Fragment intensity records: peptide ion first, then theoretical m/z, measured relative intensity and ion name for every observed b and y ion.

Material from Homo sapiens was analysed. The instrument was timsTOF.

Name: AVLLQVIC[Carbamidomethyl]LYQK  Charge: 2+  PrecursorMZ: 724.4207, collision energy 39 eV
[284.197]=100 [b3]; [397.281]=60 [b4]
[438.235]=26 [y3]; [525.340]=29 [b5]
[551.319]=60 [y4]; [624.408]=57 [b6]
[711.349]=85 [y5]; [737.492]=12 [b7]
[824.433]=39 [y6]; [923.502]=16 [y7]
[1051.560]=82 [y8]; [1164.645]=35 [y9]
[1173.670]=21 [b10]; [1277.729]=11 [y10]

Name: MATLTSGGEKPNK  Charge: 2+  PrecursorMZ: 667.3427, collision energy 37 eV
[261.156]=38 [y2]; [304.133]=57 [b3]
[358.208]=100 [y3]; [417.217]=12 [b4]
[486.303]=9 [y4]; [518.264]=51 [b5]
[672.367]=26 [y6]; [729.389]=44 [y7]
[816.421]=33 [y8]; [917.469]=74 [y9]
[976.477]=20 [b10]; [1030.553]=37 [y10]
[1202.638]=15 [y12]

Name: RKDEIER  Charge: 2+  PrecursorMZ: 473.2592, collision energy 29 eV
[285.203]=90 [b2]; [400.230]=64 [b3]
[417.246]=100 [y3]; [529.273]=48 [b4]
[546.288]=60 [y4]; [661.315]=77 [y5]
[771.400]=42 [b6]; [789.410]=22 [y6]

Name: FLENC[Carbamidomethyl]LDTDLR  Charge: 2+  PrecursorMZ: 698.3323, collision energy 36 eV
[261.160]=55 [b2]; [288.203]=100 [y2]
[390.202]=46 [b3]; [403.230]=55 [y3]
[504.278]=39 [y4]; [619.305]=40 [y5]
[732.389]=57 [y6]; [892.419]=36 [y7]
[993.435]=65 [b8]; [1006.462]=62 [y8]
[1135.505]=56 [y9]; [1221.546]=37 [b10]

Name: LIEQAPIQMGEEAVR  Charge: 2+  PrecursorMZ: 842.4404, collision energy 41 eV
[227.175]=29 [b2]; [345.224]=30 [y3]
[356.218]=51 [b3]; [474.267]=55 [y4]
[484.277]=26 [b4]; [555.314]=100 [b5]
[603.310]=23 [y5]; [652.366]=29 [b6]
[660.331]=80 [y6]; [765.451]=16 [b7]
[791.372]=54 [y7]; [893.509]=31 [b8]
[919.430]=47 [y8]; [1024.550]=18 [b9]
[1032.514]=18 [y9]; [1129.567]=78 [y10]
[1200.604]=36 [y11]; [1328.663]=15 [y12]
[1339.656]=3 [b12]; [1457.705]=19 [y13]
[1570.789]=3 [y14]

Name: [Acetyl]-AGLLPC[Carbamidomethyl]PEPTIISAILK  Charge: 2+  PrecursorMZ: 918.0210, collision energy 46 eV
[260.197]=89 [y2]; [373.281]=93 [y3]
[531.350]=100 [y5]; [644.434]=64 [y6]
[955.619]=32 [y9]; [977.476]=68 [b9]
[1181.714]=62 [y11]; [1438.797]=85 [y13]

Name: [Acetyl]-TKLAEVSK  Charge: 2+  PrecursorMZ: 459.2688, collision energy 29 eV
[234.145]=25 [y2]; [272.160]=28 [b2]
[385.245]=44 [b3]; [456.282]=74 [b4]
[533.293]=100 [y5]; [646.377]=96 [y6]
[684.393]=48 [b6]

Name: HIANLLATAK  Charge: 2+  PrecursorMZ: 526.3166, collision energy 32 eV
[251.150]=100 [b2]; [319.198]=52 [y3]
[390.235]=36 [y4]; [436.230]=50 [b4]
[503.319]=44 [y5]; [549.314]=43 [b5]
[616.403]=60 [y6]; [662.398]=52 [b6]
[730.446]=26 [y7]; [733.436]=25 [b7]
[801.483]=57 [y8]; [834.483]=66 [b8]
[914.567]=11 [y9]

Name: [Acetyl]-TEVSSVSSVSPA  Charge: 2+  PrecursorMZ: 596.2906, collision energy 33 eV
[274.140]=100 [y3]; [546.241]=52 [b5]
[547.272]=70 [y6]; [646.341]=29 [y7]
[733.373]=30 [y8]; [819.373]=26 [b8]
[820.405]=79 [y9]; [919.473]=20 [y10]

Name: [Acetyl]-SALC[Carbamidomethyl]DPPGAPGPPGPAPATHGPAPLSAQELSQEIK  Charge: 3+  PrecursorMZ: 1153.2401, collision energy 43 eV
[314.171]=60 [b3]; [517.298]=50 [y4]
[589.229]=40 [b5]; [671.864]=64 [y12^2+]
[686.281]=38 [b6]; [783.334]=92 [b7]
[840.356]=52 [b8]; [846.457]=71 [y7]
[911.393]=40 [b9]; [974.515]=35 [y8]
[987.518]=54 [y19^2+]; [1197.127]=100 [y24^2+]
[1225.637]=45 [y25^2+]; [1274.164]=68 [y26^2+]
[1309.682]=35 [y27^2+]; [1386.719]=67 [y29^2+]
[1435.246]=37 [y30^2+]; [1492.759]=40 [y31^2+]

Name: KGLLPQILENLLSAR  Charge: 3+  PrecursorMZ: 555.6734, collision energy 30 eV
[299.208]=64 [b3]; [333.188]=74 [y3]
[412.292]=39 [b4]; [446.272]=86 [y4]
[496.811]=100 [b9^2+]; [509.345]=42 [b5]
[637.403]=41 [b6]; [673.399]=82 [y6]
[750.487]=87 [b7]; [802.442]=72 [y7]
[863.571]=34 [b8]; [915.526]=56 [y8]
[1253.721]=25 [y11]

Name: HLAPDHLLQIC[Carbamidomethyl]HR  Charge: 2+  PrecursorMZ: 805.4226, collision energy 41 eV
[322.187]=100 [b3]; [472.209]=37 [y3]
[534.267]=78 [b5]; [671.326]=85 [b6]
[826.435]=92 [y6]; [939.519]=77 [y7]
[1076.578]=75 [y8]; [1288.658]=15 [y10]

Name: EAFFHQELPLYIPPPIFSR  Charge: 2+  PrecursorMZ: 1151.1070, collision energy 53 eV
[522.303]=66 [y4]; [632.283]=100 [b5]
[813.462]=61 [y7]; [889.384]=99 [b7]
[1002.468]=24 [b8]; [1299.746]=27 [y11]